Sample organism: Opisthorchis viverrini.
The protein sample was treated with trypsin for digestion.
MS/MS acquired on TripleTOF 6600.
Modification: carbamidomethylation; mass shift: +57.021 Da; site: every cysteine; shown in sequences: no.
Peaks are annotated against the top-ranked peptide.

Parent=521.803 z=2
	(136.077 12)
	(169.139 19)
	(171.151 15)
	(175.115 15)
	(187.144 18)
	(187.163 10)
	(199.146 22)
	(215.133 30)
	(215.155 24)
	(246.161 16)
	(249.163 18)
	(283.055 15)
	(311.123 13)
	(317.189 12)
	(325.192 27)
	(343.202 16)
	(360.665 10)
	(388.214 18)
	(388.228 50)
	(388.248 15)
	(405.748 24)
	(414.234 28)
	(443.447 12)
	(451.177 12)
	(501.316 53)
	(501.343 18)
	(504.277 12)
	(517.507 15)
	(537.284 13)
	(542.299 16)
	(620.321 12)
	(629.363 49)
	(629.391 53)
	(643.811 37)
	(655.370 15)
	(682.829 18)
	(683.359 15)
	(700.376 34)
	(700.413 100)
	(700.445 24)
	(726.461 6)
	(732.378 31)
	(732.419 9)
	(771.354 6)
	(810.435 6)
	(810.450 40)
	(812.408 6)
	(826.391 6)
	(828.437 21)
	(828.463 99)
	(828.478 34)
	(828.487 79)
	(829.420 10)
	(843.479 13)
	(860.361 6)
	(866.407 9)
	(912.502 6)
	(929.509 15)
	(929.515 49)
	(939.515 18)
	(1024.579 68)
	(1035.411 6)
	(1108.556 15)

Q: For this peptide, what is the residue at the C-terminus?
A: That is arginine (R).

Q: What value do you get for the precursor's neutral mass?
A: 1041.591 Da, i.e. (m/z − 1.00728) × 2.

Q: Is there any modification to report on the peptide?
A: Nope.

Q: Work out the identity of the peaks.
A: y2 +AR (246.161); y3 +A (317.189); y4 +A (388.228); y5 +I (501.316); y6 +Q (629.363); y7 +A (700.413); y8 +Q (828.463); y9 +T (929.515); b3 +LTQ (343.202); b4 +A (414.234); b5 +Q (542.299); b6 +I (655.370); y9-NH3 (912.502); b3-H2O (325.192); a2 (187.144)

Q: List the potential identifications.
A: LTQAQIAAAR, very strong

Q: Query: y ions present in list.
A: y2, y3, y4, y5, y6, y7, y8 and y9.